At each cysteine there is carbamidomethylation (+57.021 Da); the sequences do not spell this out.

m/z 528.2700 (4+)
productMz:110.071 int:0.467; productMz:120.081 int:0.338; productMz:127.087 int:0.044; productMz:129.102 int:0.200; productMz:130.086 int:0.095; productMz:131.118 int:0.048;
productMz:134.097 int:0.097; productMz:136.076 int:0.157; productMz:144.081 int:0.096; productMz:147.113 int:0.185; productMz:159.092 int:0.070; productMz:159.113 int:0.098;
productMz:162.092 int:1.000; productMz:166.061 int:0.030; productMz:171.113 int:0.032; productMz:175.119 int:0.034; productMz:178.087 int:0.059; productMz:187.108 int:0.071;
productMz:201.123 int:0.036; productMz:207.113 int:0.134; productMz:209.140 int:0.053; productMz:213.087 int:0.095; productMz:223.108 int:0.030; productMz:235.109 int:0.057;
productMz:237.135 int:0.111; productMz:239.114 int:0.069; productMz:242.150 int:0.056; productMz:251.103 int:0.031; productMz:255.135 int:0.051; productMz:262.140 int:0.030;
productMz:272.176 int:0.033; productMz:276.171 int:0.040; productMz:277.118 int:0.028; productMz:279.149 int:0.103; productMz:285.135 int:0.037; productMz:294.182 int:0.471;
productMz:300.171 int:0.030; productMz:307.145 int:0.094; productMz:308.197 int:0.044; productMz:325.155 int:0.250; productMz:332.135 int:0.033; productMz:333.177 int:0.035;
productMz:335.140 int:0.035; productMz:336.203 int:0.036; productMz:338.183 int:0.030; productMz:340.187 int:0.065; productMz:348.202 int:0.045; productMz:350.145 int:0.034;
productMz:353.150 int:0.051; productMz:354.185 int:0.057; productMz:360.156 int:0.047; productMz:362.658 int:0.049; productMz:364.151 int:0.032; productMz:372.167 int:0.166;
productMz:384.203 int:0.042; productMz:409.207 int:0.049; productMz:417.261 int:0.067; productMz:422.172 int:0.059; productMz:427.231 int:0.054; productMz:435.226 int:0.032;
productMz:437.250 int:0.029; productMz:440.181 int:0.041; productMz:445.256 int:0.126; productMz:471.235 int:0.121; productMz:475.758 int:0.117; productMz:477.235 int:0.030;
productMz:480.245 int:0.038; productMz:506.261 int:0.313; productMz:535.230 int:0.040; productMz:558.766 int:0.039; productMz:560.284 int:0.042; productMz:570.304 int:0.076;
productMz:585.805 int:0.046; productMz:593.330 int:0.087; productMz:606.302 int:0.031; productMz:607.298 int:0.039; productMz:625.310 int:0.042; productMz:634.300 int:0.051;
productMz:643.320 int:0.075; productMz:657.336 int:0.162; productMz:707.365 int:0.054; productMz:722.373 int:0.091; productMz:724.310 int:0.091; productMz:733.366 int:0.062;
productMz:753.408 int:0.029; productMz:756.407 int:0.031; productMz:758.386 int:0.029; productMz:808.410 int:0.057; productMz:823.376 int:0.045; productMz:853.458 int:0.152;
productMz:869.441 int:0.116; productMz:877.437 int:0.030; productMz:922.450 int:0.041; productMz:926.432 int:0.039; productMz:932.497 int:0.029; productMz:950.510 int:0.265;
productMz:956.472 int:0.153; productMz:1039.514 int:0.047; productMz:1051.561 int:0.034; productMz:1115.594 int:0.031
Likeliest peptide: (ac)-FYSFHVVHTPPLHPDFK (99%)
PTMs: acetylation on the N-terminus | Chemical formula: C104H140N24O24 | Share of listed intensity explained: 72% | Measured neutral mass: 2109.051 Da
Annotated peaks:
- a1, 162.09
- y2, 294.18
- imm(H), 110.07
- imm(F), 120.08
- y4, 506.26
- y8, 950.51
- a2, 325.16
- y1-H2O, 129.10
- y1, 147.11
- int(SFH), 372.17
- int(PPLHPD), 657.34
- imm(Y), 136.08
- y7, 853.46
- int(SF-CO), 207.11
- int(PPLH), 445.26
- int(SFHV), 471.24
- y8^2+, 475.76
- int(HV), 237.14
- int(PD), 213.09
- y1-NH3, 130.09
- b5, 724.31
- y5, 643.32
- int(HT), 239.11
- b3-H2O, 422.17
- int(SF), 235.11
- y7^2+, 427.23
- int(HV-CO), 209.14
- b2, 353.15
- b5^2+, 362.66
- y3, 409.21
- int(PDF), 360.16
- y10-H2O^2+, 585.81
- int(PLH), 348.20
- b6, 823.38
- int(PPL), 308.20
- int(PLHPD), 560.28
- y5-H2O, 625.31
- int(FHV), 384.20
- b3, 440.18
- b7, 922.45
- int(YSFH), 535.23
- y2-H2O, 276.17
- int(FH), 285.14
- int(HVV), 336.20
- b2-H2O, 335.14
- int(HPD), 350.15
- y9, 1051.56
- y6, 756.41
- int(YS), 251.10
- b15^3+, 606.30
- int(YS-CO), 223.11
- int(VHT), 338.18
- int(VVHT), 437.25
- y13-H2O^2+, 753.41
- y8-H2O, 932.50

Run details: Sample source (organism): Homo sapiens. Conditions of this sample: clinical group: histologically normal; time: adult; material: natural killer cells; extract: SDS-PAGE gel protein fractionation; method: gel fractionation, LTQ Orbitrap Elite; fraction: 12. Proteolysis: trypsin. Fragment ions were generated by HCD.